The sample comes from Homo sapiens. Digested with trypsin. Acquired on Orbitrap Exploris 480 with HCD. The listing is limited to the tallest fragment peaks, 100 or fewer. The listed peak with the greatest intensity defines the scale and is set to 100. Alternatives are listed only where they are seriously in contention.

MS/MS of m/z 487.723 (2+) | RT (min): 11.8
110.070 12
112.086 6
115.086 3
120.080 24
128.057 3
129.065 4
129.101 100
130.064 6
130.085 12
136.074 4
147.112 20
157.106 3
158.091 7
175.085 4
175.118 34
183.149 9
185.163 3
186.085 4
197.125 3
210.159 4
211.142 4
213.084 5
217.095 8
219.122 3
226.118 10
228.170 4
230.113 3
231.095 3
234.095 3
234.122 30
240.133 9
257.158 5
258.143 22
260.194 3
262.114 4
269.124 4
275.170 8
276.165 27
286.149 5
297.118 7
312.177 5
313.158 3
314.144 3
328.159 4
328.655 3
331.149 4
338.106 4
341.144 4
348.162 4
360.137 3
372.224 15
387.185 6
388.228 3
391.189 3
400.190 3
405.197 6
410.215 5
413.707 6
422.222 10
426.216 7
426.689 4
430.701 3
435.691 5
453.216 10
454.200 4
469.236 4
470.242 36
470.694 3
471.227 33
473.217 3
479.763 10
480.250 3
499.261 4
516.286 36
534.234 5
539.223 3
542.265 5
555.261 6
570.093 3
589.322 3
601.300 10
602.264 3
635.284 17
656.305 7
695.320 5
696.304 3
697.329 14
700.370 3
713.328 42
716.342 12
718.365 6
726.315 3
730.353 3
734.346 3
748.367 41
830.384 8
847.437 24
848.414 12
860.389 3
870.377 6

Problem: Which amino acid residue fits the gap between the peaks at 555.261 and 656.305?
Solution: Gap 101.044: threonine (T), residue mass 101.048.

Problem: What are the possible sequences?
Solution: NFGTENHR [high, 99%]

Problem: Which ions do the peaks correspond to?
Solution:
mz,ion
110.070,immonium H
112.086,immonium R-NH3
120.080,immonium F
157.106,y1-H2O
158.091,y1-NH3
175.118,y1
234.122,a2
262.114,b2
269.124,y4-H2O(2+)
312.177,y2
328.655,y5(2+)
348.162,y6-H2O(2+)
426.216,y3
430.701,y7(2+)
555.261,y4
656.305,y5
695.320,y6-H2O
696.304,y6-NH3
713.328,y6
860.389,y7